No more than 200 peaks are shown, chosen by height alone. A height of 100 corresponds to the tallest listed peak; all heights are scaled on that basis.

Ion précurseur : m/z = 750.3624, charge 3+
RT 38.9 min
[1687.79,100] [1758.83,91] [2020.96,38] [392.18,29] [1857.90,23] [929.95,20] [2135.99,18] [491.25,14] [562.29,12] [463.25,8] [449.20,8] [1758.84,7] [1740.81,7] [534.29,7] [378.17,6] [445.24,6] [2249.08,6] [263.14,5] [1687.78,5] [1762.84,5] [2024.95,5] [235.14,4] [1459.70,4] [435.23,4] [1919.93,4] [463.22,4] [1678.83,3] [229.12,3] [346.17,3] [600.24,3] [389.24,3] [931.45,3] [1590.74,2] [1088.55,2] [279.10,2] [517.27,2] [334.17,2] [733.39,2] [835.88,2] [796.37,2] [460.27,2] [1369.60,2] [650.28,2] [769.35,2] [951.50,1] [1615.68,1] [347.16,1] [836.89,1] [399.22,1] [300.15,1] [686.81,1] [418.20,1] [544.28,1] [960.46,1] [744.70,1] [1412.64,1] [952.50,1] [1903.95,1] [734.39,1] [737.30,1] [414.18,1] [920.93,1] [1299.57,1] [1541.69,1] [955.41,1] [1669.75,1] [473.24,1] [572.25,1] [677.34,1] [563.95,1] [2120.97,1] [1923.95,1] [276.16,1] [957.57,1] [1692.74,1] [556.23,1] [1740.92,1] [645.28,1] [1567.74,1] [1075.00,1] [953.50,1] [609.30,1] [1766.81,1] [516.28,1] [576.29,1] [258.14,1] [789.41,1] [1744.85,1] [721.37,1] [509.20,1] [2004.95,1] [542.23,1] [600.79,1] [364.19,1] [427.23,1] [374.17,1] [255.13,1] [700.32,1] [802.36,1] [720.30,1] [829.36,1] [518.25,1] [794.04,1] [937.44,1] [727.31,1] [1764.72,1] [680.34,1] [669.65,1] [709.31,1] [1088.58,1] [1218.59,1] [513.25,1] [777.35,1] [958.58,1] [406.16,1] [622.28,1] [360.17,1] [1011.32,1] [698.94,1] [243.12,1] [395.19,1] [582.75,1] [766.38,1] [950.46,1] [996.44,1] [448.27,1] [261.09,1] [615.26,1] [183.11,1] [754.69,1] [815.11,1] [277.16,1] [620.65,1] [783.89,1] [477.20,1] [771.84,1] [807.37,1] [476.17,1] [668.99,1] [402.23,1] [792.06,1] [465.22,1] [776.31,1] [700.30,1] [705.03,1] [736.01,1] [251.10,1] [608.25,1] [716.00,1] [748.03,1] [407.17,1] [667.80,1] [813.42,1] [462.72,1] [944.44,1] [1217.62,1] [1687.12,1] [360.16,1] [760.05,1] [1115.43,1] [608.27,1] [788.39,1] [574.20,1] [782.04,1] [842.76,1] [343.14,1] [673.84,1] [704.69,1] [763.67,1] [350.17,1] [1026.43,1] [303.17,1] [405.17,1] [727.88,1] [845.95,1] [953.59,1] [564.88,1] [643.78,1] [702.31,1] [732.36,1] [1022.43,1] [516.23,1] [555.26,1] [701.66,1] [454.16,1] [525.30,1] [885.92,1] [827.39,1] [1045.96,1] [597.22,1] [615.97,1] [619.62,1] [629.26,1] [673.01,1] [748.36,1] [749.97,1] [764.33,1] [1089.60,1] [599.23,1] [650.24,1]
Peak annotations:
y2	276.16
y3	389.24
y4	460.27
y6	733.39
y8	951.50
y9	1088.55
y10 2+	609.30
y12	1459.70
y13	1590.74
y14	1687.79
y15	1758.83
y16	1857.90
y17	2020.96
y18	2135.99
b2	229.12
b3	392.18
b4	491.25
b5	562.29
y10-NH3 2+	600.79
y14-NH3 2+	835.88
y15-H2O	1740.81
b3-H2O	374.17
b4-H2O	473.24
a3	364.19
a4	463.25
a5	534.29
precursor	2249.08
YV-CO internal	235.14
YV internal	263.14
DY internal	279.10
YVA internal	334.17
PMN internal	343.14
DYV internal	378.17
APMN internal	414.18
DYVA internal	449.20
PMNQE internal	600.24
PMNQEH internal	737.30
y6 isotope	734.39
y8 isotope	952.50
y8 2nd isotope	953.50
Top hit: LDYVAPMNQEHAFC(cam)LAIEK (0.99)
Modified residues: carbamidomethylation on C14
Molecular formula: C100H153N25O30S2
Calculated monoisotopic mass: 2248.0657 Da
Mass error: -0.1 ppm
Matched intensity: 73%
Bonds covered: 14 of 18
Protein's organism: Caulobacter vibrioides
Observed mass: 2248.065 Da
Residues whose order the peaks leave open: N8-Q9, A12-F13, C14-L15, E18-K19

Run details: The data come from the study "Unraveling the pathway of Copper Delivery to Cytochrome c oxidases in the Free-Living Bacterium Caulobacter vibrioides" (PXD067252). Sample origin: Caulobacter vibrioides NA1000. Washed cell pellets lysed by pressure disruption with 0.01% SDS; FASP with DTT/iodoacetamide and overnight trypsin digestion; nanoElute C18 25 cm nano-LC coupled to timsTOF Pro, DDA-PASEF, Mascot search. Conditions of this sample: strain: NA1000; material: whole cells. The protein sample was treated with trypsin for digestion. Recorded on timsTOF Pro.